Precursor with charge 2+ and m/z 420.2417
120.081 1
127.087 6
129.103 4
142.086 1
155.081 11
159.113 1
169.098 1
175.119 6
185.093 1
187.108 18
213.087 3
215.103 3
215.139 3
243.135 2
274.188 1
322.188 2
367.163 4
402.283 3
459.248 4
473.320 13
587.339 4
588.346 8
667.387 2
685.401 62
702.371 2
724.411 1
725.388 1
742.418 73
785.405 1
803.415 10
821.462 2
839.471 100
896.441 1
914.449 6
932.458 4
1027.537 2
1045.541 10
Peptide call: PGPDAKVR
Confidence: 99%
Chemical formula: C36H62N12O11
Calculated monoisotopic mass: 838.4661 Da
Precursor mass error: +3.3 ppm
Explained intensity: 78%
Cleavages seen: 7 of 7
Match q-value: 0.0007
Species: Homo sapiens
Measured neutral mass: 838.469 Da
Residues the ladder does not order: none
Fragment ions:
120.081 1 ?
127.087 6 a(2)
129.103 4 ?
142.086 1 ?
155.081 11 b(2)
159.113 1 ?
169.098 1 ?
175.119 6 y(1)
185.093 1 internal PD-28
187.108 18 ?
213.087 3 internal PD
215.103 3 ?
215.139 3 ?
243.135 2 ?
274.188 1 y(2)
322.188 2 ?
367.163 4 b(4)
402.283 3 y(3)
459.248 4 ?
473.320 13 y(4)
587.339 4 ?
588.346 8 y(5)
667.387 2 y(6)-18
685.401 62 y(6)
702.371 2 ?
724.411 1 y(7)-18
725.388 1 y(7)-17
742.418 73 y(7)
785.405 1 ?
803.415 10 ?
821.462 2 ?
839.471 100 precursor
896.441 1 ?
914.449 6 ?
932.458 4 ?
1027.537 2 ?
1045.541 10 ?
Probable co-eluting peptide: DVLETDKHFR, charge 3, m/z 420.55; its peaks: b(2) 215.103, y(2) 322.188, y(3) 459.248, y(4) 587.339, y(5) 702.371, y(6) 803.415, y(7) 932.458, y(8) 1045.541

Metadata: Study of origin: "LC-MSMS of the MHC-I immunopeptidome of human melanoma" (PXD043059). The sample originates from Homo sapiens. Experimental condition: extract: MHC class I immunoprecipitated peptides. Protease: none. Analysis was carried out on orbitrap.